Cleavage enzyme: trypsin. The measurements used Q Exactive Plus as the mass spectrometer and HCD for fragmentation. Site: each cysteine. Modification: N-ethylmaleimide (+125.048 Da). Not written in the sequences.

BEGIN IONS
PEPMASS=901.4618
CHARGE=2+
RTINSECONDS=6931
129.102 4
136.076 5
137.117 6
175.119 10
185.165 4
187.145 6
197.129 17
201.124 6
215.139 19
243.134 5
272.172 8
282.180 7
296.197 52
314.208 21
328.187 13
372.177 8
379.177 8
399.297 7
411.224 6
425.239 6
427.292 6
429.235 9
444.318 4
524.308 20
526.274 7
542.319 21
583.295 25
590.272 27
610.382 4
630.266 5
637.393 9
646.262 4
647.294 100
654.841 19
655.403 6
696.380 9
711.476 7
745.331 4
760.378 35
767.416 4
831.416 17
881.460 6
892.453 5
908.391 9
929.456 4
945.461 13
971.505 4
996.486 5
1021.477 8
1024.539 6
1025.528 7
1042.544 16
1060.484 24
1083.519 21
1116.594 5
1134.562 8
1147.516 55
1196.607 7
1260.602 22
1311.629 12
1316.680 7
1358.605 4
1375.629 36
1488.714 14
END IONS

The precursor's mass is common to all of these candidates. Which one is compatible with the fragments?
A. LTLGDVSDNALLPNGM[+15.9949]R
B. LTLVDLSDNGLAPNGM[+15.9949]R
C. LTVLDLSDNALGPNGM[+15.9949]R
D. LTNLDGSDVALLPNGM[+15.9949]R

The answer is C. b and y ions with a match: 4 for A, 14 for B, 19 for C and 4 for D.

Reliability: 99%
Assigned peaks: [(175.119, "y1"), (187.145, "a2"), (197.129, "b2-18"), (201.124, "internal TV"), (215.139, "b2"), (296.197, "b3-18"), (314.208, "b3"), (328.187, "internal VLD"), (379.177, "y3"), (399.297, "a4"), (427.292, "b4"), (429.235, "internal TVLD"), (524.308, "b5-18"), (526.274, "y5-64"), (542.319, "b5"), (583.295, "y6-64"), (590.272, "y5"), (630.266, "y6-17"), (637.393, "b6-18"), (647.294, "y6"), (655.403, "b6"), (696.380, "y7-64"), (760.378, "y7"), (767.416, "y8-64"), (831.416, "y8"), (881.460, "y9-64"), (892.453, "precursor-18^2"), (945.461, "y9"), (971.505, "b9"), (996.486, "y10-64"), (1024.539, "b10-18"), (1042.544, "b10"), (1060.484, "y10"), (1083.519, "y11-64"), (1147.516, "y11"), (1196.607, "y12-64"), (1260.602, "y12"), (1311.629, "y13-64"), (1358.605, "y13-17"), (1375.629, "y13"), (1488.714, "y14")]
Looks chimeric with: YSNSDVIIYVGCGER [z=2] - y5 646.262, y6 745.331, y7 908.391, y8 1021.477, y9 1134.562